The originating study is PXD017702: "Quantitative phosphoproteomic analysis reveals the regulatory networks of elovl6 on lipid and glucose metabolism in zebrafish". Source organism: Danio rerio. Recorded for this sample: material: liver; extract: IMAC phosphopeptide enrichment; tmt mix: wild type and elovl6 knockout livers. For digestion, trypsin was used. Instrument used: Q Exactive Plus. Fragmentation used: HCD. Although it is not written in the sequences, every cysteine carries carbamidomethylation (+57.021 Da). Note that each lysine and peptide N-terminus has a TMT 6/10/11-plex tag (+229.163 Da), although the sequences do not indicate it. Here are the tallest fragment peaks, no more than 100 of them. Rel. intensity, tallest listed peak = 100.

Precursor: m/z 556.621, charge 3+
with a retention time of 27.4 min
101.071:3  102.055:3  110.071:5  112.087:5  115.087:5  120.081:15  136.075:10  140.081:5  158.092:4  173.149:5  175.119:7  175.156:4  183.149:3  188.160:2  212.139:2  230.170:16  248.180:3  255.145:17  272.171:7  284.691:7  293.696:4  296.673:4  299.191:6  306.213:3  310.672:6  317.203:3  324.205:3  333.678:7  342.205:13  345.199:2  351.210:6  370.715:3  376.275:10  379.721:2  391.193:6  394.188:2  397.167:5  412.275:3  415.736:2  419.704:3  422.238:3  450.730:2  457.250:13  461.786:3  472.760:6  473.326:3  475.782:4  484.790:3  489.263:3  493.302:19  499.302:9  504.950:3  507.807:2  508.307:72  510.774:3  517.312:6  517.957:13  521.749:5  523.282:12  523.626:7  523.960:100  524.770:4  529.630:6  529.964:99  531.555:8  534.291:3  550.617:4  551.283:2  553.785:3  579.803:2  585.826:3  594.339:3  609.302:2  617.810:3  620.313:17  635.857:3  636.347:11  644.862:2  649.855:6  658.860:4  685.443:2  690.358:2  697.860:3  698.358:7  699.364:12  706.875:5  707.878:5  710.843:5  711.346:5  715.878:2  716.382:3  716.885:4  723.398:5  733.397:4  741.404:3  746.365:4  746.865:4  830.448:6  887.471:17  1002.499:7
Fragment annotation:
Q immonium: 101.071
R-NH3 immonium: 112.087
Y immonium: 136.075
y1-NH3: 158.092
y1: 175.119
tag ion: 230.170
y2-NH3: 255.145
y2: 272.171
b3-H3PO4^2+: 284.691
b3^2+: 333.678
b4-H3PO4^2+: 342.205
b5-H3PO4^2+: 370.715
b4^2+: 391.193
b1: 397.167
b2-H3PO4: 412.275
b5^2+: 419.704
y4: 457.250
b7-H3PO4^2+: 475.782
precursor-H3PO4^3+: 523.960
b7^2+: 524.770
precursor-H2O^3+: 550.617
y10^2+: 579.803
b9-H3PO4^2+: 585.826
y5: 620.313
y11^2+: 636.347
b10-H3PO4^2+: 649.855
y6: 733.397
y7: 830.448
y8: 887.471
y9: 1002.499
Leading candidate: S[+79.9663]LRDGPLYGQPR
Confidence in the match: 99%
Modifications: phosphorylation on S1; Chemical formula: C67[13C]4H116N20[15N]O23P; Calculated mass: 1666.8395 Da; Explained intensity: 39%; Neutral mass: 1666.841 Da